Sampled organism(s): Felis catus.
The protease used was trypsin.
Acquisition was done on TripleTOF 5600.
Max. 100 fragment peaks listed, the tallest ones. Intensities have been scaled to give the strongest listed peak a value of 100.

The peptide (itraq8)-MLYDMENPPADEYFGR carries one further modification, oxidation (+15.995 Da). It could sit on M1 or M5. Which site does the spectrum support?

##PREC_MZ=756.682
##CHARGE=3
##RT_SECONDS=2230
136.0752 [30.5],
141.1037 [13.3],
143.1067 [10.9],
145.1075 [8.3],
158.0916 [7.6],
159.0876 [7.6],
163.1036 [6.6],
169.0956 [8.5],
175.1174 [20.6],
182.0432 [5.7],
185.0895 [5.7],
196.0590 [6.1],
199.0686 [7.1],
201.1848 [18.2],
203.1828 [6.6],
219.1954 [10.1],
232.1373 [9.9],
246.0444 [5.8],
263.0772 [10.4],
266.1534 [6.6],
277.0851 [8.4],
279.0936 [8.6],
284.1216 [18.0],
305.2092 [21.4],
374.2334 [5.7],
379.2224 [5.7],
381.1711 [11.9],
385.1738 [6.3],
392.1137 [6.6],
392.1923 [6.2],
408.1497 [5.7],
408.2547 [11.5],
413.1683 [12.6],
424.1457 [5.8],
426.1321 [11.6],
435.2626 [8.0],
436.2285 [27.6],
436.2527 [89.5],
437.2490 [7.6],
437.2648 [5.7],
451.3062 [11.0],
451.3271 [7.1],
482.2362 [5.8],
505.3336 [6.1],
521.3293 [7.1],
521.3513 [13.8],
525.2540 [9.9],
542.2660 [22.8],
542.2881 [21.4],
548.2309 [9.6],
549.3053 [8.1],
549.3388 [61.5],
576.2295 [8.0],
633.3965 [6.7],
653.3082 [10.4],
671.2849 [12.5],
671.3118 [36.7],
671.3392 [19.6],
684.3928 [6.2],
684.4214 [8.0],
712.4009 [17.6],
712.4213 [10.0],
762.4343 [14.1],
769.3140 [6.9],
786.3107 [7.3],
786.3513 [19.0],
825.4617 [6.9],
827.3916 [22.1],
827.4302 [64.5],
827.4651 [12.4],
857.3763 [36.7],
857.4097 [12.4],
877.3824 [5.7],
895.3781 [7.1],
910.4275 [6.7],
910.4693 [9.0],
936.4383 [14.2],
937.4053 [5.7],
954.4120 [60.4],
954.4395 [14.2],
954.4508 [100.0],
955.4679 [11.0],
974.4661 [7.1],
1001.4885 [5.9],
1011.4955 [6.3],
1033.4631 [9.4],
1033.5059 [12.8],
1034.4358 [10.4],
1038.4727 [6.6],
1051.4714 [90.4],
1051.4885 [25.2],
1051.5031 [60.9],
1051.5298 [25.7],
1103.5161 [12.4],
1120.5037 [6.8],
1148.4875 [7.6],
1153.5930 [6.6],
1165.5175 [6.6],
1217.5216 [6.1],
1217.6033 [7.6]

A fit to b1 at 436.2527, b2 at 549.3388 and b4 at 827.4302 is obtained with M5 and not with M1. The modified site is M5, giving (itraq8)-MLYDM(ox)ENPPADEYFGR.

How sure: very high
Annotated peaks:
imm(Y)	136.0752
y1-NH3	158.0916
y1	175.1174
y2	232.1373
PAD internal	284.1216
DM(ox)E internal	392.1137
a1	408.2547
PADE internal	413.1683
YDM(ox) internal	426.1321
b1	436.2527
a2	521.3513
y4-NH3	525.2540
y4	542.2660
b2	549.3388
PADEY internal	576.2295
y5-H2O	653.3082
y5	671.3118
a3	684.3928
b3	712.4009
y6-NH3	769.3140
y6	786.3513
b4	827.4302
y7	857.3763
b5-CH4SO	910.4693
y8-H2O	936.4383
y8-NH3	937.4053
y8	954.4395
b5	974.4661
y9-H2O	1033.4631
y9	1051.4885
b6	1103.5161
y10-NH3	1148.4875
y10	1165.5175